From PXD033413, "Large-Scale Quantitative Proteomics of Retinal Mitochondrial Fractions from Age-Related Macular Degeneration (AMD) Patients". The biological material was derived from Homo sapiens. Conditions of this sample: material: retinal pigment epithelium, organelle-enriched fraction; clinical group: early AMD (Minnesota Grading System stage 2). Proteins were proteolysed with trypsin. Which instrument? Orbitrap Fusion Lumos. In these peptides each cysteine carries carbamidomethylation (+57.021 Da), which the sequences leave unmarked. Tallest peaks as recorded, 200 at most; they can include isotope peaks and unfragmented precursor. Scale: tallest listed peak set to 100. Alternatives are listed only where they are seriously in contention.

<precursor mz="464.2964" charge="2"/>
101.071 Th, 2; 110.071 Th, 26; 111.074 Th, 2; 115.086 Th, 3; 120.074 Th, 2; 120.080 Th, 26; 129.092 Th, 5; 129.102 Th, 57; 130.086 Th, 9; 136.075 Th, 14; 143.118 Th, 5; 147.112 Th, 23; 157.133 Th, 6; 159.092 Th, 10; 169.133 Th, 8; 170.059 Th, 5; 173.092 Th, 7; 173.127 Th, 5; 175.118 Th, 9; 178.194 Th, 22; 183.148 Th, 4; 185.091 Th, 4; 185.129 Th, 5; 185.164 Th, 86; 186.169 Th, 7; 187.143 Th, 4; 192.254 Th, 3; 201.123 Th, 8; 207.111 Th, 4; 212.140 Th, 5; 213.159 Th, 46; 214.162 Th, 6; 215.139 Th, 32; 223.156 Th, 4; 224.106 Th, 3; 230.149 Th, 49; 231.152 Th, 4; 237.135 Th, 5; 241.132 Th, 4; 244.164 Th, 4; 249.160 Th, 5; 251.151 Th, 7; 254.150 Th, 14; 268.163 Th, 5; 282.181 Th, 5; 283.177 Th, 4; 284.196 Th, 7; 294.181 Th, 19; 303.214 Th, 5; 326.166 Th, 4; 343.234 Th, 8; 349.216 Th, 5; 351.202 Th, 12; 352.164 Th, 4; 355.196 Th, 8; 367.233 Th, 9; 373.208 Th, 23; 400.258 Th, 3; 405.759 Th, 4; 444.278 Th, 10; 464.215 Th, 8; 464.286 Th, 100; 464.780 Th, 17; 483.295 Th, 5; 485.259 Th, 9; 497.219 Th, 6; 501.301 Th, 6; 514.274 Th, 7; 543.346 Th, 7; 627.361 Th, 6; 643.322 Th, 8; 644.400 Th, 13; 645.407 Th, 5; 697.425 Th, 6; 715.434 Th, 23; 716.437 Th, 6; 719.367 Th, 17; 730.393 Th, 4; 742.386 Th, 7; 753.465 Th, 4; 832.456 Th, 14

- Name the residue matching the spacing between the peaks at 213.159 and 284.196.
  Subtraction gives 71.037, which matches the residue mass of alanine (A) (71.037).

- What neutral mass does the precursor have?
  926.578 Da, i.e. (m/z − 1.00728) × 2.

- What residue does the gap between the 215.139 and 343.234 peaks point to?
  gap=128.095; residue=lysine (K); residue mass=128.095

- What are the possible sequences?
  VLATVTKPV
Posterior probability: 99%
Alternatives: n/a

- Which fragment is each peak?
  a2 at 185.16, a2 isotope at 186.17, b2 at 213.16, b2 isotope at 214.16, y2 at 215.14, b3 at 284.20, y3 at 343.23, y7-H2O²⁺ at 349.22, b4-H2O at 367.23, int(ATVT) at 373.21, b8²⁺ at 405.76, y4 at 444.28, y5 at 543.35, y6-NH3 at 627.36, y6 at 644.40, y6 isotope at 645.41, y7-H2O at 697.43, y7 at 715.43, y7 isotope at 716.44

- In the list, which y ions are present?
  y2, y3, y4, y5, y6 and y7.

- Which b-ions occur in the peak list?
  b2, b3 and b8.

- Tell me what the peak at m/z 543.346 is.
  Peak at m/z 543.346, assigned y5: the last 5 residues (VTKPV), charge 1+.